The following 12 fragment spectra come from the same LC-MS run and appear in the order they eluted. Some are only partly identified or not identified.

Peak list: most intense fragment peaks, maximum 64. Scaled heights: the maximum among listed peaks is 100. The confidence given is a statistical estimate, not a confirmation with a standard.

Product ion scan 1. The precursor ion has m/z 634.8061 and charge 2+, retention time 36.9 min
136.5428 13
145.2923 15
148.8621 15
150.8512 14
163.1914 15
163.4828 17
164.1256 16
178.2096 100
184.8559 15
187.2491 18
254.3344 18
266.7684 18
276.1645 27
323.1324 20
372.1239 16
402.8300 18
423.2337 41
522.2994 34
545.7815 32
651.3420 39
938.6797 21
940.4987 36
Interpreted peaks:
* 276.1645 = y2
* 423.2337 = y3
* 522.2994 = y4
* 651.3420 = y5
Likeliest peptide: GGNM[Oxidation]K[GG]EVFTR
Assignment confidence: probable
Other candidates: none

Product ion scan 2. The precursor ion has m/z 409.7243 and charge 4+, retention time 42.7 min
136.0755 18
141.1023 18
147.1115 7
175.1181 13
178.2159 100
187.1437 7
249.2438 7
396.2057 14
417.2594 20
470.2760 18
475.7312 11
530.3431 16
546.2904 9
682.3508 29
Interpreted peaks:
* 175.1181 = y1
* 417.2594 = y2
* 470.2760 = b4
* 682.3508 = b6
* 475.7312 = b8²⁺
Likeliest peptide: LRAEPDHMVLGK[GG]R
Assignment confidence: probable
Other candidates: none

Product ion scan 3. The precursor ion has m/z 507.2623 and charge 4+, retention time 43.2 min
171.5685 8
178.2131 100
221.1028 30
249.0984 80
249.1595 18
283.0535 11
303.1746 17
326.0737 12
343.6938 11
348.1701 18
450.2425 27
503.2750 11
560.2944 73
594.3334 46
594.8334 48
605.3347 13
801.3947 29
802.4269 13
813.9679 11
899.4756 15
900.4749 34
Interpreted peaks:
* 605.3347 = y5
* 303.1746 = y5²⁺
* 594.3334 = y9²⁺
* 560.2944 = y13³⁺
* 249.0984 = b2
* 348.1701 = b3
* 221.1028 = a2
* 594.8334 = y9²⁺ iso1
Likeliest peptide: [Gln->pyro-Glu]-QHVPEQHPK[GG]DKPSFVR
Assignment confidence: possible
Other candidates: [Gln->pyro-Glu]-QHVPEQHPKDK[GG]PSFVR, unlikely
The fragments leave the site open.

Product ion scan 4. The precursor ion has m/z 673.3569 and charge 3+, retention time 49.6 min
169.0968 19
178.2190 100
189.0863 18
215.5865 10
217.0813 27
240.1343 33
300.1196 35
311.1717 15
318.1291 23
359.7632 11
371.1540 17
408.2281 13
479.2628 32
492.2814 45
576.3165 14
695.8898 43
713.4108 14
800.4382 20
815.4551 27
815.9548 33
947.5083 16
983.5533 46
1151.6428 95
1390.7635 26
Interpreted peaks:
* 815.4551 = y6
* 408.2281 = y6²⁺
* 983.5533 = y8
* 492.2814 = y8²⁺
* 1151.6428 = y10
* 576.3165 = y10²⁺
* 1390.7635 = y13
* 695.8898 = y13²⁺
* 217.0813 = b2
* 318.1291 = b3
* 300.1196 = b3-H2O
* 371.1540 = b4-H2O
* 189.0863 = a2
* 169.0968 = int AP
* 240.1343 = int APA
* 311.1717 = int APAA
* 479.2628 = int PAAPAA
Likeliest peptide: SETAPAAPAAPAPAEK[GG]TPVK
Assignment confidence: likely
Other candidates: SETAPAAPAAPAPAEKTPVK[GG], unlikely
The fragments leave the site open.

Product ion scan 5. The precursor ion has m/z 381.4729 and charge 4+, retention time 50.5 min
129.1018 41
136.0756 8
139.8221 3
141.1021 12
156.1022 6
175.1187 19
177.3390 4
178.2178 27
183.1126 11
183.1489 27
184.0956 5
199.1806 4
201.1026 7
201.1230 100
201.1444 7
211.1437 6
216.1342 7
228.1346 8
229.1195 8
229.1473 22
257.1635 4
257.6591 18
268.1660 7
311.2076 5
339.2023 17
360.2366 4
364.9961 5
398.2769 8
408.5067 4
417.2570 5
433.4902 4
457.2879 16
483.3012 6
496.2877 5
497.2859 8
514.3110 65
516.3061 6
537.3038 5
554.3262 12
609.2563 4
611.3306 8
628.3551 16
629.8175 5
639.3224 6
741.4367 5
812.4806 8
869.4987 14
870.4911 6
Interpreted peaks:
* 175.1187 = y1
* 417.2570 = y2
* 514.3110 = y3
* 257.6591 = y3²⁺
* 628.3551 = y4
* 741.4367 = y5
* 812.4806 = y6
* 869.4987 = y7
* 229.1195 = b2
* 497.2859 = y3-NH3
* 611.3306 = y4-NH3
* 496.2877 = b10-H2O²⁺
* 201.1230 = a2
* 183.1489 = int PI-CO
* 211.1437 = int PI
* 216.1342 = int SK
* 228.1346 = int LN
* 268.1660 = int PIG
* 339.2023 = int PIGA
Likeliest peptide: DLSKPIGALNPK[GG]R
Assignment confidence: confident
Other candidates: none

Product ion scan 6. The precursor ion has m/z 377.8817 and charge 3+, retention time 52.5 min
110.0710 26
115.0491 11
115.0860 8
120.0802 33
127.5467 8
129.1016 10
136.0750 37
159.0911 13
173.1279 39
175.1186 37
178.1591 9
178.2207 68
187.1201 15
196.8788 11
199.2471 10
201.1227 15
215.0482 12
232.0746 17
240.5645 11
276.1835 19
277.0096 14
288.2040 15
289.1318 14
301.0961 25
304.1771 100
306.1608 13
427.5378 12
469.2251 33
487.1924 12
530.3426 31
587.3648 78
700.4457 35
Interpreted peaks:
* 175.1186 = y1
* 288.2040 = y2
* 530.3426 = y3
* 587.3648 = y4
* 700.4457 = y5
* 232.0746 = b2
* 301.0961 = b3-H2O
Likeliest peptide: AC[Carbamidomethyl]SLLGK[GG]LR
Assignment confidence: confident
Other candidates: none

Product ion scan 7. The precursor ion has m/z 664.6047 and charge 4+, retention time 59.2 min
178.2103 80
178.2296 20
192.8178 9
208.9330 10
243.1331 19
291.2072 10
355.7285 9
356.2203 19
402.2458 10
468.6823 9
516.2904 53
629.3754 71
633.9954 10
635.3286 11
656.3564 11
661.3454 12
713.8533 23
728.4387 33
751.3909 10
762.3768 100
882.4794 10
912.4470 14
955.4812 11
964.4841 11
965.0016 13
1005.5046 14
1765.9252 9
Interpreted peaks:
* 402.2458 = y3
* 516.2904 = y4
* 629.3754 = y5
* 728.4387 = y6
* 964.4841 = b16²⁺
* 955.4812 = b16-H2O²⁺
* 1005.5046 = b17-NH3²⁺
Likeliest peptide: EAEEK[GG]EKEGIVKQDSLVINLNR
Assignment confidence: unlikely
Other candidates: EAEEKEK[GG]EGIVKQDSLVINLNR, unlikely; EAEEKEKEGIVK[GG]QDSLVINLNR, unlikely
The fragments leave the site open.

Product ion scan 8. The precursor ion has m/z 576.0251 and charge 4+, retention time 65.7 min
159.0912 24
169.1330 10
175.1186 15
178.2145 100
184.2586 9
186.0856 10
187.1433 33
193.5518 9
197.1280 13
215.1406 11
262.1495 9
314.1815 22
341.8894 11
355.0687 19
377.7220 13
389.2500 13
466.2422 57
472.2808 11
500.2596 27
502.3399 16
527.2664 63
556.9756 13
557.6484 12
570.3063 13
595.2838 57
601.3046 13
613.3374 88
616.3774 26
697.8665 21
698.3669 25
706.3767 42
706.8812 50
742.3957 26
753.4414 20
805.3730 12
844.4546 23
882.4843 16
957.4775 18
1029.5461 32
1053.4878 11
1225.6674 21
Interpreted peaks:
* 175.1186 = y1
* 262.1495 = y2
* 466.2422 = y4
* 595.2838 = y5
* 957.4775 = b7
Likeliest peptide: ATLHK[GG]YEESYGEALEGFSR
Assignment confidence: probable
Other candidates: none

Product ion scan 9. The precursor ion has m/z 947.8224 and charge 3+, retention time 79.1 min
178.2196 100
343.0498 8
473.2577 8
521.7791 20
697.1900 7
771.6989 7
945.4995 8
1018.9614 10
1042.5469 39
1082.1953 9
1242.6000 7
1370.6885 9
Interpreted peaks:
* 945.4995 = y9
* 473.2577 = y9²⁺
* 1042.5469 = y10
* 521.7791 = y10²⁺
Likeliest peptide: SDNIKPK[GG]SAPWNSFLPPPPPMPGPR
Assignment confidence: unlikely
Other candidates: SDNIK[GG]PKSAPWNSFLPPPPPMPGPR, unlikely
The fragments leave the site open.

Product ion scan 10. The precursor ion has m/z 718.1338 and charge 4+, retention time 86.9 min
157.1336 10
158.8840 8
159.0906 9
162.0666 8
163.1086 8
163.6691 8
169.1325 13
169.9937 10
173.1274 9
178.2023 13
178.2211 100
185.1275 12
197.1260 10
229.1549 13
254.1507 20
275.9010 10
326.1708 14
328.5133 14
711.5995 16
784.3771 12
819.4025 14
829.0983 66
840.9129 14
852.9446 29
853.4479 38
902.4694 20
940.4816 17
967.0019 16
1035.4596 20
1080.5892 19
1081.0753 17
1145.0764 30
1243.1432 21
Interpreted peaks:
* 819.4025 = y6
* 1035.4596 = y8
* 852.9446 = y14²⁺
* 902.4694 = y15²⁺
* 967.0019 = y16²⁺
* 1145.0764 = y19²⁺
* 1243.1432 = y21²⁺
* 829.0983 = y21³⁺
* 185.1275 = b2
* 254.1507 = b3-H2O
* 157.1336 = a2
* 326.1708 = int PVE
* 853.4479 = y14²⁺ iso1
Likeliest peptide: IASLPVEVQEVSLLDKITDK[GG]ESGER
Assignment confidence: probable
Other candidates: none

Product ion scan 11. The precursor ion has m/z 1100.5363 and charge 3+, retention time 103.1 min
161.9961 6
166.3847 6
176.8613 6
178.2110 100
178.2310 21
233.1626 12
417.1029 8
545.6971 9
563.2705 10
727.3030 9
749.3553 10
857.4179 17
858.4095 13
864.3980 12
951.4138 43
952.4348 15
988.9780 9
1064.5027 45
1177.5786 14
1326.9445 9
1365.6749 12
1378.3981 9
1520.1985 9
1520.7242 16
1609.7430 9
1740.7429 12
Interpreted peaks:
* 563.2705 = y5
* 749.3553 = y6
* 864.3980 = y7
* 951.4138 = y8
* 1064.5027 = y9
* 1177.5786 = y10
* 1365.6749 = y12
* 1609.7430 = y14
* 1740.7429 = y15
* 1520.1985 = b26²⁺
* 233.1626 = a2
Likeliest peptide: LFPGPSYQNIK[GG]SIMEDSTILSDWTNSNK
Assignment confidence: probable
Other candidates: none

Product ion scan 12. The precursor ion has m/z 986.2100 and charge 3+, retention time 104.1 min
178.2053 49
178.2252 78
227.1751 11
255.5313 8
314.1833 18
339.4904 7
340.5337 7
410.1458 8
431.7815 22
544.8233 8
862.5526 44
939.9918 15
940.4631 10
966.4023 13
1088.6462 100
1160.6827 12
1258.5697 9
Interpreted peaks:
* 862.5526 = y8
* 431.7815 = y8²⁺
* 1088.6462 = y10
* 544.8233 = y10²⁺
* 227.1751 = b2
* 314.1833 = int K[GG]A
Likeliest peptide: LLAPVNC[Carbamidomethyl]PIADFLMK[GG]APEPPPALIVR
Assignment confidence: possible
Other candidates: none

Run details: Sample: Homo sapiens. Sample conditions: strain: HEK293T; material: cells; genotype: mysterin RING finger mutant (H4014N) overexpression; extract: K-ε-GG ubiquitin remnant peptide enrichment. Protease used: trypsin. MS2 spectra: HCD, acquired on Orbitrap Fusion Lumos.